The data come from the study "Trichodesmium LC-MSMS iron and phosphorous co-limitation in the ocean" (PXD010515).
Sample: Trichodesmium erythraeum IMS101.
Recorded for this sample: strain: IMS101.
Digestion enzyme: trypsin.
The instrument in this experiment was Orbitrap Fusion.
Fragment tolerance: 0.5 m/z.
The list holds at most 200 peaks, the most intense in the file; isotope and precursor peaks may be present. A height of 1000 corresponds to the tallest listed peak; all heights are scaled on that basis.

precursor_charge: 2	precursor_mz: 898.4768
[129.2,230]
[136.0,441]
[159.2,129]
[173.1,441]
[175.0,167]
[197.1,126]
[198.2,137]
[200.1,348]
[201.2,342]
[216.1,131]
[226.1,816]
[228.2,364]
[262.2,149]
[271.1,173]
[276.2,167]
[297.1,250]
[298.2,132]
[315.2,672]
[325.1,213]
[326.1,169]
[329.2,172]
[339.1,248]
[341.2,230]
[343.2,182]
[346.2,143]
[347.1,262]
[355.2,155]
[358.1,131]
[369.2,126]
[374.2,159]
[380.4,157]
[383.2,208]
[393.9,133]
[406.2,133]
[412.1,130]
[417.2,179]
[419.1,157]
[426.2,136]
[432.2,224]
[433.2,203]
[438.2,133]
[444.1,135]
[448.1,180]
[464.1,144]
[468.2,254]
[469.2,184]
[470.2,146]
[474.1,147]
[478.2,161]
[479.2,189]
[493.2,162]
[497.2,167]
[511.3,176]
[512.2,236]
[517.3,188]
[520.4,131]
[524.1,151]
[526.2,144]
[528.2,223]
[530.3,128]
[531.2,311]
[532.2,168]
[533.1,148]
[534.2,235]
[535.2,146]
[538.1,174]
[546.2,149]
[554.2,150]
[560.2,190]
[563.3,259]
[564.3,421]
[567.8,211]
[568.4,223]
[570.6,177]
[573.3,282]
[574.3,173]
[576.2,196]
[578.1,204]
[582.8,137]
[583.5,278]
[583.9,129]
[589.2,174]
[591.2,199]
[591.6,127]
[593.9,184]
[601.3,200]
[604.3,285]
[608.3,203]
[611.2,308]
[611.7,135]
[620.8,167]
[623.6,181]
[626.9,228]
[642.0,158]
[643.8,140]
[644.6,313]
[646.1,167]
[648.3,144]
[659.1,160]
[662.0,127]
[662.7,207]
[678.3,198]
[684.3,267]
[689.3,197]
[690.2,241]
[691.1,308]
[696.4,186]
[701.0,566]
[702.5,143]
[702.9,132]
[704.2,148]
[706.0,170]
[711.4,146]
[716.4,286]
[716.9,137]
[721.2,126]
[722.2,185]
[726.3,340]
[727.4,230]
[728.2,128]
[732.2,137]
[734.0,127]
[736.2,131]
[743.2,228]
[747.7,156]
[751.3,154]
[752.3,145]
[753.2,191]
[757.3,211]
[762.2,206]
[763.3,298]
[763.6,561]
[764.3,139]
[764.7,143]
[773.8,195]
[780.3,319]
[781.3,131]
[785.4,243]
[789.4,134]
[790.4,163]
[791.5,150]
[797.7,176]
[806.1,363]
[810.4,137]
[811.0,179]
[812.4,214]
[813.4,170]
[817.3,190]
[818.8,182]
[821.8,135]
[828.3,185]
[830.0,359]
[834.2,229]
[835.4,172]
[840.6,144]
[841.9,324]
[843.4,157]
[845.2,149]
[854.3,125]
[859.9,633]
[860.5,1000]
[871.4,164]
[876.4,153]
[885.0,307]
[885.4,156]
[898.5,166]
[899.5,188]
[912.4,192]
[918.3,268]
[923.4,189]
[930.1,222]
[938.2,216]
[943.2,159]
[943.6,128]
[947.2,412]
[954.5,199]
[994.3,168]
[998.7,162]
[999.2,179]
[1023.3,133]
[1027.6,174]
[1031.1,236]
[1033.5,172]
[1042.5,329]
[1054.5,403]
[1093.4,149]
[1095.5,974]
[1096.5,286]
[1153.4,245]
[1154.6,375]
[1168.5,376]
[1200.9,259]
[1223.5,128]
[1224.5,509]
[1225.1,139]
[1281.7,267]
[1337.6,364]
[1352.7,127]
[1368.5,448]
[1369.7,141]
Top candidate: TVNLSLNTQVYTDSLK (good, 90%)
Modifications: none
Monoisotopic mass: 1794.9363 Da
Error: +1.5 ppm
Share of listed intensity explained: 11%
Cleavages seen: 9 of 15
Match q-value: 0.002
Protein: Precorrin-3 methyltransferase (Tery_4366, Q10WL6)
Neutral mass: 1794.939 Da
Annotation: 136.0 (imm Y), 173.1 (a2), 297.1 (b3-H2O), 315.2 (b3), 329.2 (y3-H2O), 347.1 (y3), 497.2 (b5-H2O), 563.3 (y5), 726.3 (y6), 843.4 (b8), 954.5 (b9-NH3), 1054.5 (y9), 1168.5 (y10), 1281.7 (y11), 1368.5 (y12), 1369.7 (y12 iso1)